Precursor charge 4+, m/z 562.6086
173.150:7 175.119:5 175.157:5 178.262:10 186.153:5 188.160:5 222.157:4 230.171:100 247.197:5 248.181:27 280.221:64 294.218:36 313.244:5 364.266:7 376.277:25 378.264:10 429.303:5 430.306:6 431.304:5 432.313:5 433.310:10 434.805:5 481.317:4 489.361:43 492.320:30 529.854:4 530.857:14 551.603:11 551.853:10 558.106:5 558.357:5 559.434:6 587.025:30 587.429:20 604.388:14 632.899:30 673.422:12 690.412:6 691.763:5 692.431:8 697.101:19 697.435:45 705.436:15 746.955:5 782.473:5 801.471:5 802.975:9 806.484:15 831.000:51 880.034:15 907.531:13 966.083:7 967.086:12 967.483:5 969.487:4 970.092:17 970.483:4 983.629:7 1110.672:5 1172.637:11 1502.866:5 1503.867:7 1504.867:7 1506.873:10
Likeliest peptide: (+229.16)-K(+229.16)PALDK(+229.16)TTTDLK(+229.16)
Confidence: very strong, 99%
Runners-up: n/a
Elemental formula: C90[13C]16H183N19[15N]4O28
Calculated mass: 2246.4021 Da
Share of listed intensity explained: 54%
Order taken from the database: none
Fragment annotation: tag ion = 230.171, y11 2+ = 831.000, y2 = 489.361, b1 2+ = 294.218, b5 2+ = 492.320, b10 3+ = 587.025, y7 2+ = 632.899, y1 = 376.277, b1 = 587.429, y5 = 806.484, b10 2+ = 880.034, y4 = 705.436, y3 = 604.388, y6 = 907.531, b3 2+ = 378.264, b5 = 983.629, y8 2+ = 690.412, a1 = 559.434, b4 2+ = 434.805, y9 2+ = 746.955, p-NH3 4+ = 558.357, y10 2+ = 782.473, p-H2O 4+ = 558.106, b7 3+ = 481.317

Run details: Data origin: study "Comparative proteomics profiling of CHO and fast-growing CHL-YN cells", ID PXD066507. The material is from Cricetulus griseus. Sample details: tmt channels: CHO-K1-IgG cells, CHL-YN-IgG cells, lung tissue (triplicates); fraction: 24. The protease here was trypsin. Instrument: Orbitrap Fusion Lumos, HCD.